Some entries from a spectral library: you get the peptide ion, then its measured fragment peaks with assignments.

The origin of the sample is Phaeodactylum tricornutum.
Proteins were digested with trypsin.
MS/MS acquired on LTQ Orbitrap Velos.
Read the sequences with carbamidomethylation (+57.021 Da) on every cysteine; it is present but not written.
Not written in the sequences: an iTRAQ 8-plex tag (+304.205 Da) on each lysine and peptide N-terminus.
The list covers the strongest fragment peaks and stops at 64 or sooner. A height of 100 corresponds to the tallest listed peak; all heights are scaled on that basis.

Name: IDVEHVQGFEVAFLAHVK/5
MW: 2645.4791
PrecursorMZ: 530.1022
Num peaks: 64
102.055 11 immonium E
110.071 8 immonium H
136.076 100
153.109 12
207.112 8
219.113 4 internal AF
249.159 4
280.688 4
299.139 11
305.211 9 whole tag
327.134 5
344.225 18 y3(2+)
372.133 3
376.247 49
379.743 18 y4(2+)
418.294 6 b1
436.285 20 y5(2+)
442.740 9
449.748 14 b5(2+)
451.313 21 y1
461.335 4
489.331 42
499.285 7 b6(2+)
509.818 43 y6(2+)
516.260 5
527.776 9
533.318 7 b2
545.338 53 y7(2+)
550.382 16 y2
559.365 4
559.774 33
560.367 63
563.311 19 b7(2+)
584.317 13
591.320 4
591.823 52 b8(2+)
594.870 21 y8(2+)
607.309 5
616.316 47
650.389 5 y9-H2O(2+)
651.359 17
659.396 6 y9(2+)
665.356 25 b9(2+)
665.854 26 b9(2+) iso1
687.442 11 y3
697.847 39
715.886 6
723.430 27
729.877 76 b10(2+)
743.733 5 y17(3+)
744.066 7 y17(3+) iso1
747.415 34
747.891 4
758.477 7 y4
761.430 5 b4
779.388 15
779.883 22
782.897 4
814.903 10
815.398 14
884.470 10
886.495 6
898.488 4 b5
997.552 6 b6
P(correct): 99%

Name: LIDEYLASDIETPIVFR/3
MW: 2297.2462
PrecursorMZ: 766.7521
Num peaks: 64
102.054 6 immonium E
136.076 83 immonium Y
175.119 13 y1
211.145 7 internal PI
215.137 5
219.194 11
229.118 7 internal ID
245.076 6 internal DE
256.092 6 internal ASD-H2O
274.102 5 internal ASD
305.211 10 whole tag
316.201 5 y5(2+)
322.183 7 y2
388.225 12
394.314 7
404.246 5
412.321 11
418.293 29 b1
421.258 6 y3
430.331 13
451.317 13
469.756 10
478.785 6 y8-H2O(2+)
526.301 8
531.380 17 b2
561.369 13
564.406 10
579.383 18
597.390 16
598.402 9
599.424 5
600.437 6
623.847 6
631.391 42 y5
646.408 27 b3
648.381 8
682.468 15
682.958 13
688.412 6
704.995 13
705.489 18
732.439 42 y6
735.410 5
749.469 6
761.464 5
775.447 97 b4
843.469 17 y7-H2O
861.480 65 y7
910.515 10 a5
937.513 5
938.510 100 b5
974.569 29 y8
975.559 8
995.544 5
1051.594 27 b6
1071.583 7 y9-H2O
1089.594 20 y9
1122.630 11 b7
1123.617 7
1158.609 14 y10-H2O
1176.626 32 y10
1229.646 16 y11-H2O
1247.661 29 y11
1324.683 24 b9
P(correct): 99%

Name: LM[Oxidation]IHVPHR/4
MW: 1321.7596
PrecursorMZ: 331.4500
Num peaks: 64
110.071 9 immonium H
141.094 3
143.100 2
145.102 3
152.608 8
153.108 100
159.104 2
166.061 2
169.133 3
175.119 11 y1
180.102 3
188.153 2
190.152 3
201.184 9
203.183 4
205.119 7 y3(2+)
209.140 3
219.194 5
221.194 2
233.131 8
237.134 3
251.149 4
261.126 5
281.164 5
304.692 4
305.209 11
312.177 4 y2
313.123 3
315.446 14 p-CH4SO(4+)
315.697 9 p-CH4SO(4+) iso1
322.238 4
323.183 17 y5(2+)
334.187 3 internal HVP
347.533 2
350.218 3 internal IHV
352.721 2
353.220 2
362.681 3
376.239 3
379.725 9 y6(2+)
384.717 3
392.200 2 y3-NH3
394.243 2
395.765 2
398.185 7 internal M[Oxidation]IH
408.238 2 b4(2+)
409.230 52 y3
409.762 2
412.728 3
418.293 11 b1
421.242 11 y7-CH4SO(2+)
425.263 2
438.275 2
446.784 3
453.242 28 y7(2+)
469.259 2
477.785 9
497.255 3 internal M[Oxidation]IHV
508.298 18 y4
509.783 16
510.828 3
511.323 8
645.357 17 y5
758.443 6 y6
P(correct): 90%